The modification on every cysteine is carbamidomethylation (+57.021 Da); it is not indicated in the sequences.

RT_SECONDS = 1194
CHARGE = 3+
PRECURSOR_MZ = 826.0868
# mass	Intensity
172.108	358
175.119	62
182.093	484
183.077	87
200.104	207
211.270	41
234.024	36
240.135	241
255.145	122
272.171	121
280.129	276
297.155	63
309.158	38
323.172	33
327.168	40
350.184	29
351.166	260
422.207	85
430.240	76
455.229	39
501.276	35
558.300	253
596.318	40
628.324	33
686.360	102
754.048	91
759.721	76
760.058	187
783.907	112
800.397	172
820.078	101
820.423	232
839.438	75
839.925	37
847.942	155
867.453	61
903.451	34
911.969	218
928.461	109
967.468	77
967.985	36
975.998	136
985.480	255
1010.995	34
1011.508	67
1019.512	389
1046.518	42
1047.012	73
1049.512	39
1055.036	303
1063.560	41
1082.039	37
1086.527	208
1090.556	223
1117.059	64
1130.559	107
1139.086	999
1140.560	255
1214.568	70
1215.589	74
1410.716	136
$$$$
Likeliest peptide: QAPAASQQQRPVQTGGANQGAGTPR (secure)
Modifications: none
Calculated monoisotopic mass: 2475.2327 Da
Share of listed intensity explained: 89%
Backbone bonds with an ion: 20 of 24
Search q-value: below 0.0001
Organism: Toxoplasma gondii
Measured neutral mass: 2475.239 Da
What each peak is:
a2+: 172.108
y1+: 175.119
b2-H2O+: 182.093
b2-NH3+: 183.077
b2+: 200.104
int(APA): 240.135
y2-NH3+: 255.145
y2+: 272.171
b3-NH3+: 280.129
b3+: 297.155
int(PAAS): 327.168
b4-H2O+: 350.184
b4-NH3+: 351.166
b5-NH3+: 422.207
y4+: 430.240
int(PAASQ): 455.229
y5+: 501.276
y6+: 558.300
y7+: 686.360
y23+++: 759.721
y23+++ isotope: 760.058
y16++: 783.907
y8+: 800.397
precursor-H2O+++: 820.078
precursor-NH3+++: 820.423
y17-NH3++: 839.438
y17++: 847.942
y18-NH3++: 903.451
y18++: 911.969
y10+: 928.461
y11-H2O+: 967.468
y19++: 975.998
y11+: 985.480
y20-NH3++: 1010.995
y20++: 1019.512
y21-NH3++: 1046.518
y21-NH3++ isotope: 1047.012
b10-NH3+: 1049.512
y21++: 1055.036
y22-NH3++: 1082.039
y12+: 1086.527
y22++: 1090.556
y23-NH3++: 1130.559
y23++: 1139.086
y13+: 1214.568
y15+: 1410.716

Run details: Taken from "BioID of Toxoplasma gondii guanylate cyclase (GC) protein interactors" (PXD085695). The analysed material came from Toxoplasma gondii RH. Sample conditions: strain: RH; material: tachyzoites (purified from human foreskin fibroblasts); treatment: biotin 160 µM; time: 18 h; medium: D10 medium on human foreskin fibroblasts; extract: streptavidin pull-down of biotinylated proteins, on-bead trypsin digest. Peptides were produced with trypsin as the protease. Spectra from Q Exactive.